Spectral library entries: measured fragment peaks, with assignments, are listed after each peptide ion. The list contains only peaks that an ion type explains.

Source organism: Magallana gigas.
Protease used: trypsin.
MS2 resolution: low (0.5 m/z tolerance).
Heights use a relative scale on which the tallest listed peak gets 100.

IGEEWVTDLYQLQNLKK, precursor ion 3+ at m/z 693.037
300.32 4 "b3"
411.26 3 "b4-H2O"
429.30 8 "b4"
502.33 3 "y4"
518.09 3 "y8^2+"
574.33 3 "y9^2+"
615.47 3 "b5"
630.33 5 "y5"
682.62 38 "y11^2+"
714.41 4 "b6"
732.12 48 "y12^2+"
797.44 11 "b7-H2O"
825.22 82 "y13^2+"
889.70 55 "y14^2+"
902.06 3 "b15^2+"
954.18 46 "y15^2+"
982.73 100 "y16^2+"
1147.74 2 "y9"
Certainty: 99%

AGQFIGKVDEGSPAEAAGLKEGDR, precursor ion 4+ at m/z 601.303
257.17 5 "b3"
401.41 5 "b8^2+"
404.30 7 "b4"
405.42 32 "y12^3+"
458.88 10 "b9^2+ or y9^2+"
500.30 8 "b5-NH3"
517.32 8 "b5"
523.37 14 "b10^2+ or y10^2+"
559.07 6 "y11^2+"
586.38 10 "y5-H2O or b12-H2O^2+"
607.61 5 "y12^2+"
629.61 52 "y19^3+"
651.02 13 "y13^2+"
679.56 33 "y14^2+ or b14^2+"
716.32 100 "y21^3+"
744.08 10 "y15^2+ or b15^2+"
801.55 13 "b8 or y16^2+"
845.68 25 "y8"
Certainty: 99%

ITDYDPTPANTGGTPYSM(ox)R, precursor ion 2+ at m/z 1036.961
409.31 7 "y3"
465.25 7 "a4"
590.23 8 "b5-H2O"
608.22 42 "b5"
609.38 10 "b5 M+1"
634.47 10 "y12^2+"
669.32 73 "y5"
670.32 22 "y5 M+1"
733.54 59 "y14^2+"
770.37 10 "y6"
788.41 19 "b7-H2O"
789.45 10 "b7-H2O M+1"
791.08 19 "y15^2+"
806.36 54 "b7"
807.35 20 "b7 M+1"
827.46 10 "y7"
863.51 7 "y16-H2O^2+"
872.62 14 "y16^2+"
884.44 33 "y8"
930.03 14 "y17^2+"
974.48 12 "b9"
975.50 8 "b9 M+1"
985.43 28 "y9"
986.36 8 "y9 M+1"
1028.08 10 "p-H2O^2+"
1088.48 11 "b10"
1099.49 25 "y10"
1100.53 7 "y10 M+1"
1171.53 8 "b11-H2O"
1189.51 15 "b11"
1249.72 8 "y12-H2O"
1250.61 10 "y12-NH3"
1267.56 100 "y12"
1268.56 75 "y12 M+1"
1368.61 7 "y13"
1386.56 16 "b14-H2O"
1404.61 26 "b14"
1405.58 18 "b14 M+1"
1447.72 12 "y14-H2O"
1465.66 65 "y14"
1466.67 48 "y14 M+1"
1580.80 7 "y15"
Certainty: 99%

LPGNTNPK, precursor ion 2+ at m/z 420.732
183.15 3 "a2"
211.17 3 "b2"
364.42 100 "y7^2+"
411.56 16 "p-H2O^2+"
573.34 3 "y5"
630.34 14 "y6"
631.30 4 "y6 M+1"
727.39 8 "y7"
728.41 3 "y7 M+1"
Certainty: 99%